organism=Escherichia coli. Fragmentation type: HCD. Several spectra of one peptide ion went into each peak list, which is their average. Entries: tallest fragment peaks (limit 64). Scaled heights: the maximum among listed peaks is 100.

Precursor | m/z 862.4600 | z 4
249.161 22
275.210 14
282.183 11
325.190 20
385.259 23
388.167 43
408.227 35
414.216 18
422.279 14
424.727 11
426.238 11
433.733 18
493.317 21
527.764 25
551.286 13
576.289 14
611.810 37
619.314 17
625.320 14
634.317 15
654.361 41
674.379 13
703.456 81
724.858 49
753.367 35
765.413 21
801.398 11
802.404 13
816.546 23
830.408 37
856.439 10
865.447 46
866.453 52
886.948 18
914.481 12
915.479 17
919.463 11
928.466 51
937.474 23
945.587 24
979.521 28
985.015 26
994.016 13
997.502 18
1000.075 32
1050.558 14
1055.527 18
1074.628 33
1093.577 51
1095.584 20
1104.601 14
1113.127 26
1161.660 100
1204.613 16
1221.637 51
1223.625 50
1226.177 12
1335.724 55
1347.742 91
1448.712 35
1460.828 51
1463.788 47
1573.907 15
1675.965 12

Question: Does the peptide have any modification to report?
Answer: Modifications to report: none.

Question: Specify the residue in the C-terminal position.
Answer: Lysine, written K.

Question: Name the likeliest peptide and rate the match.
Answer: {"YLHTLHTMGPAPEPNLTILWSEELPIAFKK": "99%"}

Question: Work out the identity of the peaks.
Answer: 275.21 [y2], 422.28 [y3], 493.32 [y4], 703.46 [y6], 816.55 [y7], 945.59 [y8], 1074.63 [y9], 1161.66 [y10], 1347.74 [y11], 674.38 [y11^2], 1460.83 [y12], 1573.91 [y13], 1000.08 [y17^2], 1113.13 [y19^2], 414.22 [b3], 765.41 [b6], 866.45 [b7], 433.73 [b7^2], 997.50 [b8], 527.76 [b9^2], 576.29 [b10^2], 611.81 [b11^2], 1448.71 [b13], 724.86 [b13^2], 830.41 [b15^2], 886.95 [b16^2], 937.47 [b17^2], 625.32 [b17^3], 994.02 [b18^2], 1050.56 [b19^2], 1104.60 [y19-NH3^2], 424.73 [b7-H2O^2], 1204.61 [b11-H2O], 928.47 [b17-H2O^2], 985.02 [b18-H2O^2], 249.16 [a2], 282.18 [internal PIA], 325.19 [internal PNL], 426.24 [internal PNLT], 551.29 [internal PEPNL]

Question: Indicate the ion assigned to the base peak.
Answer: The signal at m/z 1161.660 is annotated y10: the last 10 residues (SEELPIAFKK), charge 1+.